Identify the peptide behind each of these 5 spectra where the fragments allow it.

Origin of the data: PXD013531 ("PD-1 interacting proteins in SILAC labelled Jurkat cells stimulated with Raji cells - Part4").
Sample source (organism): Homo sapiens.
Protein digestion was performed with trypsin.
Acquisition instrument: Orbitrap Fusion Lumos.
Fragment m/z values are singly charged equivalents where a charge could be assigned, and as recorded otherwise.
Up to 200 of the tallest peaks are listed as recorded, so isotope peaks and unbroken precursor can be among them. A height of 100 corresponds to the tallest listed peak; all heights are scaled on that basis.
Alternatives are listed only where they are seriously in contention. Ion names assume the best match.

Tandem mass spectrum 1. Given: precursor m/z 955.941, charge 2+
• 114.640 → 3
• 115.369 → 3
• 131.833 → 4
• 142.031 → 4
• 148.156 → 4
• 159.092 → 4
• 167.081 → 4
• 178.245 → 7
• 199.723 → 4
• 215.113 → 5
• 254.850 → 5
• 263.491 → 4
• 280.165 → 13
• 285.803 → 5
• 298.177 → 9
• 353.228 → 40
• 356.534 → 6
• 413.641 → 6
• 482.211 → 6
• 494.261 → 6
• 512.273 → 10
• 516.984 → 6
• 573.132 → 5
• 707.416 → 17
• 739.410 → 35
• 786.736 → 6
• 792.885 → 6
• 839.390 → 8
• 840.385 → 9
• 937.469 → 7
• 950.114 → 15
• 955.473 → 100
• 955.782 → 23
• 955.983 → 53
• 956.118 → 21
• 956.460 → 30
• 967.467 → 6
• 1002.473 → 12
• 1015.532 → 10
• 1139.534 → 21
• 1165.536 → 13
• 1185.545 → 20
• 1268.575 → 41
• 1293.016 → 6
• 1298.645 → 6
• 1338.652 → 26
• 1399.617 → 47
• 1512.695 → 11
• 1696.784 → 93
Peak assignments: 353.23 [y3 +PTK[+8.0142]], 707.42 [y7], 937.47 [y9 +DD], 1139.53 [y11 +DS], 1268.58 [y12 +E], 1399.62 [y13 +M], 1512.70 [y14 +L], 1696.78 [y16 +PS], 512.27 [b5], 840.39 [y16-NH3++], 494.26 [b5-H2O], 280.17 [internal PSL-H2O], 298.18 [internal PSL]
Proposed peptide: VDPSLMEDSDDGPSLPTK[+8.0142] (highly likely)
Modified residues: a heavy SILAC label on K18 | Bonds covered: 8 of 17 | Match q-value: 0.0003 | Species: Homo sapiens | Precursor neutral mass: 1909.867 Da | Residues the ladder does not order: V1-D2, P3-S4, D8-S9, G12-L15, P16-K18

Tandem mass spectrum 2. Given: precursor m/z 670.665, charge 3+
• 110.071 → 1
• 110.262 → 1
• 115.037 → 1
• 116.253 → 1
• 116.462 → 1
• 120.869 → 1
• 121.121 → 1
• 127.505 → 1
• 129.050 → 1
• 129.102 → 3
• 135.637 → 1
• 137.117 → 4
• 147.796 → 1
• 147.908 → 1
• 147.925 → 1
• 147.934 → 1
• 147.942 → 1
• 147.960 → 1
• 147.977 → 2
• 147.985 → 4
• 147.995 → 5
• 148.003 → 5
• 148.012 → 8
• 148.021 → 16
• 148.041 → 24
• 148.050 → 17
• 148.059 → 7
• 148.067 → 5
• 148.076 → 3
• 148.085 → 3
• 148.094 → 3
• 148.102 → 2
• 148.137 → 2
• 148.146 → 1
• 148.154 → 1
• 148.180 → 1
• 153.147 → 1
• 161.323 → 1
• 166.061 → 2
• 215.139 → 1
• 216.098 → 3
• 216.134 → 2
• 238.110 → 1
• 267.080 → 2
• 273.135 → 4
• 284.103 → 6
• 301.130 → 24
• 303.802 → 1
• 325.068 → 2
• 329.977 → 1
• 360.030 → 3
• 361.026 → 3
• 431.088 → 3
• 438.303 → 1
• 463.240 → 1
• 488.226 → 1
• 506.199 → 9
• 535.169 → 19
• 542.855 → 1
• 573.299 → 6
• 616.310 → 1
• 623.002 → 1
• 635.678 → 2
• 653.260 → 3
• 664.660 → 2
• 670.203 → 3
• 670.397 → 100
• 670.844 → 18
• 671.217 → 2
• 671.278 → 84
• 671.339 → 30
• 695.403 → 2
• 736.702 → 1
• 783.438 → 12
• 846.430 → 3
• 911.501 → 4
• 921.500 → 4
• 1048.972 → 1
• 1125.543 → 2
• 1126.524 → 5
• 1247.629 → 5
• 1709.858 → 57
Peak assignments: 438.30 [y3 +K[+8.0142]FK[+8.0142]], 695.40 [y6 +AAD], 921.50 [y8 +PE], 1247.63 [y11 +PDN], 1709.86 [y15], 616.31 [y16+++ +H], 301.13 [b2 +YH], 488.23 [b8++], 137.12 [y1-H2O], 846.43 [y15-H2O++], 273.14 [a2], 664.66 [precursor-H2O+++], 463.24 [internal PDK[+8.0142]N], 110.07 [H immonium]
Proposed peptide: YHPDK[+8.0142]NPDNPEAADK[+8.0142]FK[+8.0142] (about even)
Precursor neutral mass: 2008.973 Da

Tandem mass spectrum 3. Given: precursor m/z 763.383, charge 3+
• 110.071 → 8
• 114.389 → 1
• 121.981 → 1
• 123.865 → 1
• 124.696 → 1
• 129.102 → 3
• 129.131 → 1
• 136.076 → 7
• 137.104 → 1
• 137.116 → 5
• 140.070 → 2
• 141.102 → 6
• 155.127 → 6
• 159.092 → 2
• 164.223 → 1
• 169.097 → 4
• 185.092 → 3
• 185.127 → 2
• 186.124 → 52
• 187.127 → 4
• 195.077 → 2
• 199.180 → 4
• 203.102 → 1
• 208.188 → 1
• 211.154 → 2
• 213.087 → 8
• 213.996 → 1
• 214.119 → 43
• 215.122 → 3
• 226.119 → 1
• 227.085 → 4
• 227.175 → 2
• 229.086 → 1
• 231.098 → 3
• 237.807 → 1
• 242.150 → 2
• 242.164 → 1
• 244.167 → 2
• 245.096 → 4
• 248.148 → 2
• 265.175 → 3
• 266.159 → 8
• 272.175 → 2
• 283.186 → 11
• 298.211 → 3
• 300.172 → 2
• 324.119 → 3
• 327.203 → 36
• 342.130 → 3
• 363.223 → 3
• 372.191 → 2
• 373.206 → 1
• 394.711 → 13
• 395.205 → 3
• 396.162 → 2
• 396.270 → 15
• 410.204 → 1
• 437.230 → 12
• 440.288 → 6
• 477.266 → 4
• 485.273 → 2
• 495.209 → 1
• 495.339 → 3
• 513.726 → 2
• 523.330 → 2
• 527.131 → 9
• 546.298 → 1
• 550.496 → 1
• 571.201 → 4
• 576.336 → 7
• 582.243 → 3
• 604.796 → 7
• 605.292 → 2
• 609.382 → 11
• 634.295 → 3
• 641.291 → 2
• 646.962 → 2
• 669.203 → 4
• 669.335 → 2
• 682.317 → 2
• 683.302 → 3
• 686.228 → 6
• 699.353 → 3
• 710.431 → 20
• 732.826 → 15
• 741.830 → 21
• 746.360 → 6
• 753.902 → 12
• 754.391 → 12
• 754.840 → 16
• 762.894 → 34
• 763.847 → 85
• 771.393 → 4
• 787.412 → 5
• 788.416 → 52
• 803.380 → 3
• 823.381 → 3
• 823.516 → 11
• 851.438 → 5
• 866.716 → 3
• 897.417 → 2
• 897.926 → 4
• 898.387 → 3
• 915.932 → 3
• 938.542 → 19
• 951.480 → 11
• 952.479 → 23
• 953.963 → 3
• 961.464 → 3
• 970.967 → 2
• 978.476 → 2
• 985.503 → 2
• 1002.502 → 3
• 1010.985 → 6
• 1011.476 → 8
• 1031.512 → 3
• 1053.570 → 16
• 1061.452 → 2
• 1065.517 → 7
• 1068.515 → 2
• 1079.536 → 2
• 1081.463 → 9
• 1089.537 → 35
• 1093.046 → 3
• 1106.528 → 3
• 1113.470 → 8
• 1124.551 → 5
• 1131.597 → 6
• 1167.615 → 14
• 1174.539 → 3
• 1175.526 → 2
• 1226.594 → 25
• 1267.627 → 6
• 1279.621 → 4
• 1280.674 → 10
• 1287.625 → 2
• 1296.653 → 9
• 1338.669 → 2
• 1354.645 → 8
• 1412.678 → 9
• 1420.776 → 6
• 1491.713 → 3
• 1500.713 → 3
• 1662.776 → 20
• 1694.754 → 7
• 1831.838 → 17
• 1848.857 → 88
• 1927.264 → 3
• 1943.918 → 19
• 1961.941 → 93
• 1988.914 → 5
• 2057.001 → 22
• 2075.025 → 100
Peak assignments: 155.13 [y1 +K[+8.0142]], 363.22 [y3 +HA], 477.27 [y4 +N], 576.34 [y5 +V], 788.42 [y7 +PD], 394.71 [y7++], 951.48 [y8 +Y], 1079.54 [y9 +Q], 1267.63 [y11 +ST], 1354.65 [y12 +S], 1491.71 [y13 +H], 746.36 [y13++], 803.38 [y14++ +N], 1662.78 [y15 +G], 1848.86 [y16 +W], 1961.94 [y17 +I], 2075.03 [y18 +I], 214.12 [b2 +NV], 327.20 [b3 +I], 440.29 [b4 +I], 669.34 [b12++], 137.12 [y1-H2O], 771.39 [y7-NH3], 823.38 [y15-NH3++], 1831.84 [y16-NH3], 915.93 [y16-H2O++], 1943.92 [y17-H2O], 2057.00 [y18-H2O], 897.93 [b16-NH3++], 186.12 [a2], 185.09 [internal PD-CO], 199.18 [internal II-CO], 213.09 [internal PD], 227.18 [internal II], 272.18 [internal IW-CO], 300.17 [internal IW], 396.16 [internal GNHS], 495.21 [internal WGNH], 634.30 [internal PDVNHA], 110.07 [H immonium], 136.08 [Y immonium], 159.09 [W immonium], 187.13 [a2 isotope], 215.12 [b2 isotope]
Proposed peptide: NVIIWGNHSSTQYPDVNHAK[+8.0142] (almost certain)
Modified residues: a heavy SILAC label on K20 | Bonds covered: 15 of 19 | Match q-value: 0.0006 | Species: Homo sapiens | Precursor neutral mass: 2287.127 Da | Residues the ladder does not order: N1-V2, S10-T11, P14-D15, H18-A19

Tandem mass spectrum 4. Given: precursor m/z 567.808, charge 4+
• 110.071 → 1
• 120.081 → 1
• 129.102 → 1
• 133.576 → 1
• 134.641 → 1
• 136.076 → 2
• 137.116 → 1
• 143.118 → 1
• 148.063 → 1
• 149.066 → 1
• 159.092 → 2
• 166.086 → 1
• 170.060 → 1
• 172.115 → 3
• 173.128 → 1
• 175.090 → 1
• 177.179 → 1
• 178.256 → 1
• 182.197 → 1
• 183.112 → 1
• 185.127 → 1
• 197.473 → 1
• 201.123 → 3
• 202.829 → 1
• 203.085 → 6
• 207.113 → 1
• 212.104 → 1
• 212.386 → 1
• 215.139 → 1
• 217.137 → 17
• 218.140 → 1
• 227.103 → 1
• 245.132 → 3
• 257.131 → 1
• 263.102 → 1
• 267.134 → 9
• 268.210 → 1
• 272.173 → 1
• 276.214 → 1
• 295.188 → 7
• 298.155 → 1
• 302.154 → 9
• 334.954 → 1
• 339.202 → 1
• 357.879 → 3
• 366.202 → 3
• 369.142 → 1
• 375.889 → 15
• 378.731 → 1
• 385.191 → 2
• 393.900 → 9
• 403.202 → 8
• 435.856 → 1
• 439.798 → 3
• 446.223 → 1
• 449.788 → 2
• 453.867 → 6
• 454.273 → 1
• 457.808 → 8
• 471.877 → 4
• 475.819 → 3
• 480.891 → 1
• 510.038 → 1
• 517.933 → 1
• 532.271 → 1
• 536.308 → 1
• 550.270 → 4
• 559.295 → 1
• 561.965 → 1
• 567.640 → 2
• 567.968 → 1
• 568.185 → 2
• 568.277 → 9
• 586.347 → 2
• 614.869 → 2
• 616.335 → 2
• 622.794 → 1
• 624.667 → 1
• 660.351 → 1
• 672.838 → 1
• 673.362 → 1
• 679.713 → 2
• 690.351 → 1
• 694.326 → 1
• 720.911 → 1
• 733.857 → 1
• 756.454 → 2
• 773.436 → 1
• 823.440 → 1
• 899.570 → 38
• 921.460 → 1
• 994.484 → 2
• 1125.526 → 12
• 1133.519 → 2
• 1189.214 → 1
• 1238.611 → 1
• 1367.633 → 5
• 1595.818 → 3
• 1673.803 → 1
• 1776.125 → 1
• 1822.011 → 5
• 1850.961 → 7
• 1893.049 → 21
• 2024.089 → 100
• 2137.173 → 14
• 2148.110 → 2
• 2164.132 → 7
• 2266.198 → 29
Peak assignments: 185.13 [y1 +R[+10.0083]], 339.20 [y3 +PG], 899.57 [y8], 614.87 [y11++ +TLD], 720.91 [y13++ +PD], 536.31 [y14+++ +R[+10.0083]], 1822.01 [y16 +TN], 1893.05 [y17 +A], 2024.09 [y18 +M], 2137.17 [y19 +I], 245.13 [b2 +MI], 733.86 [b13++], 217.14 [a2], 175.09 [internal MA-CO], 203.09 [internal MA], 215.14 [internal TL], 218.14 [a2 isotope]
Proposed peptide: MIMATNR[+10.0083]PDTLDPALLR[+10.0083]PGR[+10.0083] (highly likely)
Modified residues: a heavy SILAC label on R7, a heavy SILAC label on R17 and a heavy SILAC label on R20 | Bonds covered: 11 of 19 | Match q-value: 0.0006 | Species: Homo sapiens | Precursor neutral mass: 2267.203 Da | Residues the ladder does not order: T5-N6, P8-D9, T10-D12, A14-R17, P18-G19

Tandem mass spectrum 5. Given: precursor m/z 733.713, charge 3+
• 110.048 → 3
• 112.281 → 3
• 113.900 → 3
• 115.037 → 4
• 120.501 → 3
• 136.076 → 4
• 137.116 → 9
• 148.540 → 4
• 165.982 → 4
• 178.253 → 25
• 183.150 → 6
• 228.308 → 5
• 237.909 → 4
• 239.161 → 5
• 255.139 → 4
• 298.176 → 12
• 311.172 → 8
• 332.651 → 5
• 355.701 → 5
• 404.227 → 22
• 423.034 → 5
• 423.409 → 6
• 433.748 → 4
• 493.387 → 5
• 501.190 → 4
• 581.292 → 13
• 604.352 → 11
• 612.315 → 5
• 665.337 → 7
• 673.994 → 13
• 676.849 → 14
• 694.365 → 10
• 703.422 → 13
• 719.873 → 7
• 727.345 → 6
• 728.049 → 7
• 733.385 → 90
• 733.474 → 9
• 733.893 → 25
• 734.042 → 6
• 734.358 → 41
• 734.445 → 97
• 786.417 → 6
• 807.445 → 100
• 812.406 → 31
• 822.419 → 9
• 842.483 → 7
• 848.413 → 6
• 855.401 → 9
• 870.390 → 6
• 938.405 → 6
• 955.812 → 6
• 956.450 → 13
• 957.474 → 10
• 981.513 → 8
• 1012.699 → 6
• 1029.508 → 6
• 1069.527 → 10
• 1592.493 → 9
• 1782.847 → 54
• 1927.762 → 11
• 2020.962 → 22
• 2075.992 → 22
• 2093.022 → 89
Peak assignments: 355.70 [y8++], 807.45 [y9 +P], 404.23 [y9++], 694.37 [y15++], 665.34 [b7], 812.41 [b8 +F], 137.12 [y1-H2O], 298.18 [internal PSL], 581.29 [internal PGPSLE]
Proposed peptide: K[+8.0142]DGADAVFPGPSLEPPAGSSGVK[+8.0142] (about even)
Precursor neutral mass: 2198.117 Da